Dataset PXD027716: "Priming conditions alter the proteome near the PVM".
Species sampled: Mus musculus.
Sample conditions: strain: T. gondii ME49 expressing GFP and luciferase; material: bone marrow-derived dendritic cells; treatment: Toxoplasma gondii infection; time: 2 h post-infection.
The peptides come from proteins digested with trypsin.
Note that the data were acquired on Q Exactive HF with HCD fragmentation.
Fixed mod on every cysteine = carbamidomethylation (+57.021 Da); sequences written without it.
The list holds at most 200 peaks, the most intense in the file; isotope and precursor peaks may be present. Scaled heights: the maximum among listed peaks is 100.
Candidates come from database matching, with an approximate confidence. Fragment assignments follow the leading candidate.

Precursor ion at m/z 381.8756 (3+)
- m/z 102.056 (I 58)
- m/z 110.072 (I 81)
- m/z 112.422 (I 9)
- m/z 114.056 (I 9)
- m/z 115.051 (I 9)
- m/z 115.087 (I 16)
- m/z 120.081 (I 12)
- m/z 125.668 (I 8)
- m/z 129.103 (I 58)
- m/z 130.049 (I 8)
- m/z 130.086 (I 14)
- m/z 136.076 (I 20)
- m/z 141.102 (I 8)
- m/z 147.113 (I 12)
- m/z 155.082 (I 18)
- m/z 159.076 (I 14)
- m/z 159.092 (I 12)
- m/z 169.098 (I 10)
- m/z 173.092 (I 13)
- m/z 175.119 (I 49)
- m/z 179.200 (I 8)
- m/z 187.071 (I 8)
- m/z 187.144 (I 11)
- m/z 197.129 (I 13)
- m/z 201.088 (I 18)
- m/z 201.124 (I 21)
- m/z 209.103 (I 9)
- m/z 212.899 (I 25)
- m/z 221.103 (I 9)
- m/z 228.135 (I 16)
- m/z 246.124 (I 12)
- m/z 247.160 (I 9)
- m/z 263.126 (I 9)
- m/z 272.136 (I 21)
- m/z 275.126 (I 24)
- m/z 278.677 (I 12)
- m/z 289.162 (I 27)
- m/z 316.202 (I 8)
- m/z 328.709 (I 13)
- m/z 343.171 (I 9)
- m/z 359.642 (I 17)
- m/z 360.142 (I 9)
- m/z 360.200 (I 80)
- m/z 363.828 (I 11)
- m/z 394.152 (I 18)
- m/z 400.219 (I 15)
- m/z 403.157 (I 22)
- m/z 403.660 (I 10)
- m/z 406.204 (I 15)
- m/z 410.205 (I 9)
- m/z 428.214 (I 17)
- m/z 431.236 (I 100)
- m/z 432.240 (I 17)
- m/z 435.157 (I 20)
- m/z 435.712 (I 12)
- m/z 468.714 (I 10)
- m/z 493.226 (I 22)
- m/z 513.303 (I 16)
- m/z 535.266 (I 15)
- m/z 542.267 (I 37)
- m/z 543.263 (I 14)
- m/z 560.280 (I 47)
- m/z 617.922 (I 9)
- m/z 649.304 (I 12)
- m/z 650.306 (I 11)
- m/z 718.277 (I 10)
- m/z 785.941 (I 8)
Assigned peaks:
y(1): 175.12
y(2): 289.16
y(3): 360.20
y(4): 431.24
y(5): 560.28
b(5): 513.30
y(2)-NH3: 272.14
y(3)-NH3: 343.17
y(5)-H2O: 542.27
int. KAEA: 400.22
imm(E): 102.06
y(4) iso1: 432.24
Candidates, best first:
1. IKAEAAEAANR (prob. 0.98)
Mods: none; Chemical formula: C47H82N16O17; Error: +0.5 ppm; Matched intensity: 36%; Cleavages seen: 6 of 10; Residues whose order the peaks leave open: I1-A5
Likely interfering peptide: HHCPADSPASWM(+15.99)HAHHGSSR, charge 6, m/z 381.00; its peaks: b(2) 275.13, y(4) 406.20, b(3) 435.16, y(5) 543.26, b(6) 718.28